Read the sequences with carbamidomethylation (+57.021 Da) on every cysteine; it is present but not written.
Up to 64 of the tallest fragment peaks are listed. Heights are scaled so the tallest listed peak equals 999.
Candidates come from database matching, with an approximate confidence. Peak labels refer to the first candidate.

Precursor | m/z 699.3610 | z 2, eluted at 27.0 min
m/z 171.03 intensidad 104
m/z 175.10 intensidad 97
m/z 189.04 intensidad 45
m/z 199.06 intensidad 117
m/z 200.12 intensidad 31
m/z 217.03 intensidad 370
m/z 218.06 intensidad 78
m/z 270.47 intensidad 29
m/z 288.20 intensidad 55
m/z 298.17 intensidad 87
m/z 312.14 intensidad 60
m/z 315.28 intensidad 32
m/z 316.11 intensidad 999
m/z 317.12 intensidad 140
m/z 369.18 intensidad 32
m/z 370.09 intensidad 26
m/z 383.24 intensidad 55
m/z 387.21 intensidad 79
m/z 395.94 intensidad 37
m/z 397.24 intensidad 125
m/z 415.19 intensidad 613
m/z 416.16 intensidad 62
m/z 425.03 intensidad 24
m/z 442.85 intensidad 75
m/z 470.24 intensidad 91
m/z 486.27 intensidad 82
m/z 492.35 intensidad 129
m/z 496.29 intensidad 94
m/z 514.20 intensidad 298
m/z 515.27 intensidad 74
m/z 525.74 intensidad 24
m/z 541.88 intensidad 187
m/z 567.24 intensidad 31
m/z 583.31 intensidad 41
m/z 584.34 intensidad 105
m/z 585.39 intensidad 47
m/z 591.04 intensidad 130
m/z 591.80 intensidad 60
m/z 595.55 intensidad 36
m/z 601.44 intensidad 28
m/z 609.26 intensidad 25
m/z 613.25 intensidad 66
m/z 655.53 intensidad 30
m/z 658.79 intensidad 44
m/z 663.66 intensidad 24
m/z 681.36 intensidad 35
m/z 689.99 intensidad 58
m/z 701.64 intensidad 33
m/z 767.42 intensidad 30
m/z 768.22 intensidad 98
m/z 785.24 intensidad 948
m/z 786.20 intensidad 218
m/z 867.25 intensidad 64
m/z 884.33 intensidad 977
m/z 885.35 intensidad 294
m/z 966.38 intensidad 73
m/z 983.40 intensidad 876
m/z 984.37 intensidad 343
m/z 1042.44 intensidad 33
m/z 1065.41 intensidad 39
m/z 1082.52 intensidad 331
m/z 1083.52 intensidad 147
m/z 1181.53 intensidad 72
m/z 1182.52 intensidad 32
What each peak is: 175.10: y1, 189.04: a2, 199.06: b2-18, 217.03: b2, 288.20: a3, 298.17: b3-18, 312.14: y2, 316.11: b3, 383.24: y3, 387.21: a4, 397.24: b4-18, 415.19: b4, 416.16: b4 iso1, 442.85: y8^2, 470.24: y4, 486.27: a5, 492.35: y9^2, 496.29: b5-18, 514.20: b5, 515.27: b5 iso1, 541.88: y10^2, 567.24: y5-17, 584.34: y5, 613.25: b6, 681.36: y6-17, 767.42: y7-18, 768.22: y7-17, 785.24: y7, 786.20: y7 iso1, 884.33: y8, 885.35: y8 iso1, 966.38: y9-17, 983.40: y9, 984.37: y9 iso1, 1065.41: y10-17, 1082.52: y10, 1083.52: y10 iso1, 1181.53: y11, 1182.52: y11 iso1
Sequences that fit:
#1 SEVVVVSNNSAHR [0.99]
Mods: none
Calculated monoisotopic mass: 1396.7059 Da
Precursor mass error: +1.1 ppm
Matched intensity: 88%
Bond coverage: 10 of 12
Organism: Filifactor alocis
Order taken from the database: S1-E2, S7-N8

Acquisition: The sample material stems from Filifactor alocis. Sample details: material: cells; medium: fastidious anaerobe agar; time: 3 days; extract: tryptic digest (PreOmics iST). The sample was digested using trypsin. The mass spectrometer used was Orbitrap Fusion, with HCD as the fragmentation method. MS2 resolution: low (0.5 m/z tolerance).